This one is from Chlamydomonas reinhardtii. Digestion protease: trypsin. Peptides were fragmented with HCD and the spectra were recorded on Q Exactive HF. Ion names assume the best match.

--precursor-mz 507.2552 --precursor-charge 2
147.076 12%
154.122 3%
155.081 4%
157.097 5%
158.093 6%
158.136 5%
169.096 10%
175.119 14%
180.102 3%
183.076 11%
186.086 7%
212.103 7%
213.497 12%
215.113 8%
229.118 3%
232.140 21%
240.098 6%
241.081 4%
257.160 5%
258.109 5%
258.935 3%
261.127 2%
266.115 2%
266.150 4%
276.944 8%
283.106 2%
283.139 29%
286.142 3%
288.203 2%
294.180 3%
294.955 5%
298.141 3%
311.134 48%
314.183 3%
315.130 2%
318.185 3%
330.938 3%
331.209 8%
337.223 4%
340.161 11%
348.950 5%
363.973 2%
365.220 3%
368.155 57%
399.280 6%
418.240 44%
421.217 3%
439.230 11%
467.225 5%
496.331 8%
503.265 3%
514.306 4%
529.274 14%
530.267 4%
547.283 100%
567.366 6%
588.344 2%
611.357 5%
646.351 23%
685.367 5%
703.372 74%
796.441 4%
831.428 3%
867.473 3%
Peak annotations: 175.119: y1 +R | 232.140: y2 +G | 331.209: y3 +V | 418.240: y4 +S | 547.283: y5 +E | 646.351: y6 +V | 703.372: y7 +G | 831.428: y9 +GA | 183.076: b2 +[-17.0265]-QA | 240.098: b3 +G | 311.134: b4 +A | 368.155: b5 +G | 467.225: b6 +V | 158.093: y1-NH3 | 215.113: y2-NH3 | 314.183: y3-NH3 | 529.274: y5-H2O | 685.367: y7-H2O | 155.081: a2 | 212.103: a3 | 283.139: a4 | 340.161: a5 | 439.230: a6 | 157.097: int GV | 186.086: int GAG | 229.118: int VE
Rank 1: [-17.0265]-QAGAGVESVGR 99%
Modified residues: cyclisation to pyroglutamate on the N-terminus
Chemical formula: C41H68N14O16
Calculated mass: 1012.4938 Da
Cleavages seen: 9 of 10
Protein's organism: Chlamydomonas reinhardtii